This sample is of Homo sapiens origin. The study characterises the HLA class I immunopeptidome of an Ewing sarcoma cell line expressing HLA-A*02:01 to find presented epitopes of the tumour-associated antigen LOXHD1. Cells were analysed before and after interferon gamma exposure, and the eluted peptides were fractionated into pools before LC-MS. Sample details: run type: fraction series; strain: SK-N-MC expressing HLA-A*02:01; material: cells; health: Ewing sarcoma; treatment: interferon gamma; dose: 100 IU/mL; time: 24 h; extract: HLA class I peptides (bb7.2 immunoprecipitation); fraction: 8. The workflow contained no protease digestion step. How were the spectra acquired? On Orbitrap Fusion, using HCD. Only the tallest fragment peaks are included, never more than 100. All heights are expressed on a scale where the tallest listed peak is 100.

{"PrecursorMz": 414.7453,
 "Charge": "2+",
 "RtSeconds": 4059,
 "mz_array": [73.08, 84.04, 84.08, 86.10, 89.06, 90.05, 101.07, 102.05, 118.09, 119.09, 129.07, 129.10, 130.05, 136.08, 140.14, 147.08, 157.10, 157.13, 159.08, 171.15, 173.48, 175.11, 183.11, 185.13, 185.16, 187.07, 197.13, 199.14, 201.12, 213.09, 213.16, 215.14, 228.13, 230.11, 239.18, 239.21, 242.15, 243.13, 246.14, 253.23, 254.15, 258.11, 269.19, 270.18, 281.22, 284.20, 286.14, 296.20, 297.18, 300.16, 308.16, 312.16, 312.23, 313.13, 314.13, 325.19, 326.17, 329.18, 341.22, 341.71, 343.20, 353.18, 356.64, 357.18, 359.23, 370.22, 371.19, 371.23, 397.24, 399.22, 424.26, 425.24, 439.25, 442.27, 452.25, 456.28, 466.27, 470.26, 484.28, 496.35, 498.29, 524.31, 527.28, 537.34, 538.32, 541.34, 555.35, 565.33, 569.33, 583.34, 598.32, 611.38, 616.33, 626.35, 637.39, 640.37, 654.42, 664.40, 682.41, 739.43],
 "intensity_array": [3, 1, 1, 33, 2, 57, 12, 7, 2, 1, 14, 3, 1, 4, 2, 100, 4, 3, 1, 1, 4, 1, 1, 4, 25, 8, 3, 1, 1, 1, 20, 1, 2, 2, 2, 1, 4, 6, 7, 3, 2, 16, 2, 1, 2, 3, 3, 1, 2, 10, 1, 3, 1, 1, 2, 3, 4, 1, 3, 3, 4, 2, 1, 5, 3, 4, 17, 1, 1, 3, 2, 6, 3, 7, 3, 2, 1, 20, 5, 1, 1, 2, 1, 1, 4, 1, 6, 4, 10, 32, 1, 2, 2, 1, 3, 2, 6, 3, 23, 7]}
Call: VLAGELVGA
How sure: 0.99
Precursor mass error: +0.9 ppm; Matched intensity: 76%; Bond coverage: 7 of 8; Taxon: Homo sapiens; Precursor neutral mass: 827.476 Da; Stretches of unproven order: V1-L2
Peak labels: 90.05 [y1 +A], 147.08 [y2 +G], 246.14 [y3 +V], 359.23 [y4 +L], 616.33 [y7 +AGE], 213.16 [b2 +VL], 284.20 [b3 +A], 341.22 [b4 +G], 470.26 [b5 +E], 583.34 [b6 +L], 682.41 [b7 +V], 739.43 [b8 +G], 129.07 [y2-H2O], 228.13 [y3-H2O], 527.28 [y6-H2O], 598.32 [y7-H2O], 452.25 [b5-H2O], 565.33 [b6-H2O], 664.40 [b7-H2O], 185.16 [a2], 442.27 [a5], 555.35 [a6], 654.42 [a7], 129.10 [VG-CO internal], 157.10 [VG internal], 157.13 [LA-CO internal], 159.08 [GE-CO internal], 185.13 [LA internal], 187.07 [GE internal], 215.14 [EL-CO internal], 242.15 [LAG internal], 243.13 [EL internal], 258.11 [AGE internal], 270.18 [LVG internal], 300.16 [GEL internal], 371.19 [LAGE internal], 399.22 [GELV internal], 84.04 [imm(E-H2O)], 86.10 [imm(L/I)], 102.05 [imm(E)]